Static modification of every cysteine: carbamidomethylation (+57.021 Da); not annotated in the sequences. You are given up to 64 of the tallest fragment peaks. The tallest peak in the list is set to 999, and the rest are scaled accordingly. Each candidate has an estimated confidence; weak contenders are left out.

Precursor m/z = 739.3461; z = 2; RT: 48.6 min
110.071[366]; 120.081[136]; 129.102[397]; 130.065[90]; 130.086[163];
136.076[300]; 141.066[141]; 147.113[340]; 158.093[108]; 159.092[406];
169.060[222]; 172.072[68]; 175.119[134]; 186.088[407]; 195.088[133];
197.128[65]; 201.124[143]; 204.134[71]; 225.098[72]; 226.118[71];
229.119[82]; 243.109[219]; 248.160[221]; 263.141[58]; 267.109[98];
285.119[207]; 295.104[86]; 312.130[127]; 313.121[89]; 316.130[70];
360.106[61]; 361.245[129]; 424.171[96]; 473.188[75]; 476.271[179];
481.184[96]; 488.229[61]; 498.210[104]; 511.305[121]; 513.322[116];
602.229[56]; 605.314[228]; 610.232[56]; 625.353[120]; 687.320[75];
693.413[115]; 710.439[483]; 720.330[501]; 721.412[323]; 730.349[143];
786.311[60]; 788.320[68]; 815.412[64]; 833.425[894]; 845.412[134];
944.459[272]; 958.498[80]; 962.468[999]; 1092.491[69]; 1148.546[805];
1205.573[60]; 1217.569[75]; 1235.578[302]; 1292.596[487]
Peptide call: ANGSWELDEDLTK, firm
Modifications: none
Monoisotopic mass: 1476.6733 Da
Mass error: +3.0 ppm
Cleavages seen: 10 of 12
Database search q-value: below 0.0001
Protein: von Willebrand factor A domain-containing protein 5A (Vwa5a, Q99KC8)
Species: Mus musculus
Order not shown by the fragments: A1-N2, L7-D8
What each peak is: 147.113: y1, 248.160: y2, 361.245: y3, 476.271: y4, 605.314: y5, 833.425: y7, 962.468: y8, 1148.546: y9, 1235.578: y10, 1292.596: y11, 186.088: b2, 243.109: b3, 129.102: y1-H2O, 130.086: y1-NH3, 815.412: y7-H2O, 944.459: y8-H2O, 1217.569: y10-H2O, 169.060: b2-NH3, 225.098: b3-H2O, 312.130: b4-H2O, 498.210: b5-H2O, 158.093: a2, 172.072: internal-NG, 201.124: internal-LD-CO, 229.119: internal-LD, 316.130: internal-WE, 360.106: internal-DED, 473.188: internal-LDED, 159.092: immonium W

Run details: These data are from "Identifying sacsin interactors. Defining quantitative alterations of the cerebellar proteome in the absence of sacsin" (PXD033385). The study's record names Homo sapiens and Mus musculus. Recorded for this sample: strain: C57BL/6; material: cerebellum; genotype: Sacs knockout; extract: whole tissue lysate (8 M urea); method: Orbitrap Exploris 480. The enzyme used for digestion was trypsin. Peptides were fragmented with HCD.